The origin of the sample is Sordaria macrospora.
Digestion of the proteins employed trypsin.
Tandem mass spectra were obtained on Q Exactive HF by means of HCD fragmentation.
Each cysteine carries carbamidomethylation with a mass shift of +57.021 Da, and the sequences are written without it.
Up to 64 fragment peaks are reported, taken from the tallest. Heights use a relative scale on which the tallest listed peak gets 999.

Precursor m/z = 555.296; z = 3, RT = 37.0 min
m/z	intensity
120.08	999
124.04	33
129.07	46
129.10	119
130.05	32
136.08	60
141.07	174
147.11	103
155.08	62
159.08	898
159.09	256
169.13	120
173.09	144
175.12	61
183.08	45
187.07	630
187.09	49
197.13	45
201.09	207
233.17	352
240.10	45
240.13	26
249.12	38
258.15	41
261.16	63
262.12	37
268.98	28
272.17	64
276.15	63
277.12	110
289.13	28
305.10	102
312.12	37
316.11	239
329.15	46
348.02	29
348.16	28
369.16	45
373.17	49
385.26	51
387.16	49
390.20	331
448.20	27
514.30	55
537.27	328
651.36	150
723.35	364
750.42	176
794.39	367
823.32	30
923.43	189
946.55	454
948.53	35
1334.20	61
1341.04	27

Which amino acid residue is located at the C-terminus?
Arginine (R).

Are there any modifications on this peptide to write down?
No, none to report.

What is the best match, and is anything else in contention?
LFEAEQPVVHELPR
Conf.: 90%
Close rivals: none in contention

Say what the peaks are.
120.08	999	imm. F
124.04	33	unknown
129.07	46	unknown
129.10	119	unknown
130.05	32	unknown
136.08	60	unknown
141.07	174	unknown
147.11	103	unknown
155.08	62	unknown
159.08	898	unknown
159.09	256	unknown
169.13	120	unknown
173.09	144	unknown
175.12	61	y1
183.08	45	unknown
187.07	630	unknown
187.09	49	unknown
197.13	45	unknown
201.09	207	unknown
233.17	352	a2
240.10	45	unknown
240.13	26	unknown
249.12	38	unknown
258.15	41	unknown
261.16	63	b2
262.12	37	unknown
268.98	28	unknown
272.17	64	y2
276.15	63	unknown
277.12	110	unknown
289.13	28	unknown
305.10	102	unknown
312.12	37	unknown
316.11	239	unknown
329.15	46	internal AEQ
348.02	29	unknown
348.16	28	internal FEA
369.16	45	unknown
373.17	49	unknown
385.26	51	y3
387.16	49	unknown
390.20	331	b3
448.20	27	unknown
514.30	55	y4
537.27	328	unknown
651.36	150	y5
723.35	364	unknown
750.42	176	y6
794.39	367	unknown
823.32	30	unknown
923.43	189	unknown
946.55	454	y8
948.53	35	unknown
1334.20	61	unknown
1341.04	27	unknown

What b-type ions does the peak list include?
b2 and b3.

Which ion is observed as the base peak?
m/z: 120.08 | Ion: imm. F | Description: the immonium ion of phenylalanine